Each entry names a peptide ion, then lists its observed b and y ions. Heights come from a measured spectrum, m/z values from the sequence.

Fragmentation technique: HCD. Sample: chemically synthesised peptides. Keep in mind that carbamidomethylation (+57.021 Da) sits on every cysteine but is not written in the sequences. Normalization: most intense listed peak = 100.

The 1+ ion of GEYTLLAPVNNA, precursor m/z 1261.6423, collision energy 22
BEGIN PEAKS
318.141;1.9 y3
514.262;100.0 y5
564.266;2.0 b5
585.299;31.8 y6
677.350;5.6 b6
698.383;7.0 y7
748.388;23.9 b7
811.467;2.6 y8
845.440;1.6 b8
912.515;1.5 y9
944.509;5.0 b9
1058.552;3.6 b10
1075.578;1.3 y10
1172.595;4.8 b11
END PEAKS

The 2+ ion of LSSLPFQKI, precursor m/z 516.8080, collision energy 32
BEGIN PEAKS
132.102;20.2 y1
201.123;38.6 b2
260.197;28.4 y2
288.155;8.5 b3
316.692;16.1 y5++
388.255;7.9 y3
460.266;6.3 y8++
535.324;9.2 y4
632.377;100.0 y5
745.461;10.9 y6
832.493;30.1 y7
901.514;4.9 b8
919.525;31.7 y8
END PEAKS

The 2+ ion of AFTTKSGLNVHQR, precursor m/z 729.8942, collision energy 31
BEGIN PEAKS
175.119;23.9 y1
219.113;11.7 b2
303.178;14.4 y2
320.160;10.2 b3
440.236;13.9 y3
519.794;27.9 y9++
570.318;21.1 y10++
620.841;32.5 y11++
636.335;9.1 b6
653.348;10.3 y5
694.376;10.5 y12++
823.453;35.5 y7
910.485;100.0 y8
1038.580;32.1 y9
1139.628;17.9 y10
1156.611;7.8 b11
1240.676;14.4 y11
END PEAKS

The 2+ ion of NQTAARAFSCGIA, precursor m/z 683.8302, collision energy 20
BEGIN PEAKS
203.139;5.6 y2
243.109;31.6 b2
260.160;3.5 y3
344.156;5.9 b3
415.194;4.6 b4
420.191;8.8 y4
486.231;3.5 b5
507.223;14.6 y5
554.254;6.9 b10++
582.764;100.0 b11++
626.809;1.9 y12++
639.306;80.2 b12++
642.332;5.8 b6
654.292;4.6 y6
713.369;9.2 b7
725.329;3.5 y7
860.437;31.5 b8
881.430;4.9 y8
947.469;14.7 b9
952.467;11.5 y9
1023.504;12.5 y10
1107.500;11.2 b10
1124.552;27.4 y11
1164.521;34.0 b11
END PEAKS

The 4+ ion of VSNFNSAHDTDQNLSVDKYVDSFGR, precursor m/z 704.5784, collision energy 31
BEGIN PEAKS
175.119;60.1 y1
187.108;85.1 b2
232.140;14.0 y2
379.209;13.2 y3
466.241;98.3 y4
486.251;42.8 y8++
543.764;32.8 y9++
581.268;60.4 y5
593.299;27.9 y10++
636.815;54.8 y11++
680.336;80.4 y6
693.357;45.0 y12++
750.378;23.9 y13++
752.017;18.6 y20+++
790.031;40.8 y21+++
814.407;32.8 y14++
839.054;43.1 y22+++
843.400;100.0 y7
877.069;64.3 y23+++
906.079;67.9 y24+++
922.445;30.2 y16++
971.495;32.3 y8
979.958;24.4 y17++
1048.488;40.5 y18++
1086.521;52.7 y9
1185.590;35.1 y10
1272.622;41.9 y11
END PEAKS

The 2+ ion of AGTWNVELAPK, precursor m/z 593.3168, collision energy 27
BEGIN PEAKS
129.066;4.0 b2
147.113;7.2 y1
230.114;17.8 b3
244.166;70.5 y2
315.203;37.4 y3
416.193;3.1 b4
428.287;14.9 y4
478.764;22.3 y8++
529.287;18.7 y9++
530.236;3.7 b5
557.329;48.8 y5
557.798;3.9 y10++
629.304;5.4 b6
656.398;32.6 y6
758.347;2.0 b7
770.441;100.0 y7
871.431;5.4 b8
942.468;5.7 b9
956.520;48.7 y8
1057.568;5.5 y9
1114.589;3.3 y10
END PEAKS

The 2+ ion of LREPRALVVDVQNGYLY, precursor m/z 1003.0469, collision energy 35
BEGIN PEAKS
182.081;5.7 y1
270.192;5.1 b2
295.165;5.1 y2
399.235;20.5 b3
458.229;3.8 y3
468.293;3.8 b8++
517.827;5.6 b9++
575.341;100.0 b10++
624.875;3.2 b11++
688.904;17.4 b12++
745.926;6.3 b13++
774.436;15.8 b14++
855.968;16.9 b15++
912.510;5.4 b16++
1149.674;11.9 b10
1606.859;5.5 y14
END PEAKS

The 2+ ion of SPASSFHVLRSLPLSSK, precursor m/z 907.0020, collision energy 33
BEGIN PEAKS
147.113;80.3 y1
185.092;55.0 b2
256.129;38.7 b3
321.177;44.1 y3
531.314;100.0 y5
641.849;31.0 b12++
714.321;30.4 b7
746.917;33.3 b14++
814.960;26.8 y15++
1000.615;57.4 y9
1099.683;37.8 y10
1236.742;43.4 y11
1282.690;46.6 b12
END PEAKS

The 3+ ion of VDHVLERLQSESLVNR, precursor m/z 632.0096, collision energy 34
BEGIN PEAKS
175.119;36.5 y1
226.119;8.4 b4++
352.162;36.1 b3
388.230;4.1 y3
523.285;4.5 y9++
588.346;8.2 y5
601.336;13.9 y10++
665.857;19.8 y11++
717.389;4.4 y6
722.399;100.0 y12++
771.934;84.7 y13++
804.421;13.4 y7
840.463;18.5 y14++
897.977;10.8 y15++
932.480;7.7 y8
1045.564;4.2 y9
END PEAKS

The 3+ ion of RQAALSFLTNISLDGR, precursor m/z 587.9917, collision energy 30
BEGIN PEAKS
175.119;6.2 y1
232.140;30.7 y2
347.167;15.2 y3
387.709;3.6 y7++
427.241;3.4 b4
444.259;3.7 b8++
460.251;18.6 y4
494.782;18.6 b9++
540.325;11.5 b5
547.283;90.4 y5
627.357;27.1 b6
660.367;27.3 y6
774.410;100.0 y7
774.426;100.0 b7
875.458;37.9 y8
887.510;32.2 b8
988.542;14.5 y9
988.557;14.5 b9
1102.600;17.5 b10
END PEAKS

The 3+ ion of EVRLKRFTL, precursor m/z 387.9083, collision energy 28
BEGIN PEAKS
132.102;38.7 y1
233.150;7.5 y2
332.711;2.0 y5++
385.219;5.5 b3
389.253;1.8 y6++
391.753;11.6 b6++
465.288;15.0 b7++
467.303;27.0 y7++
498.303;27.9 b4
515.811;100.0 b8++
516.837;51.0 y8++
536.319;17.9 y4
664.414;4.8 y5
777.498;2.0 y6
END PEAKS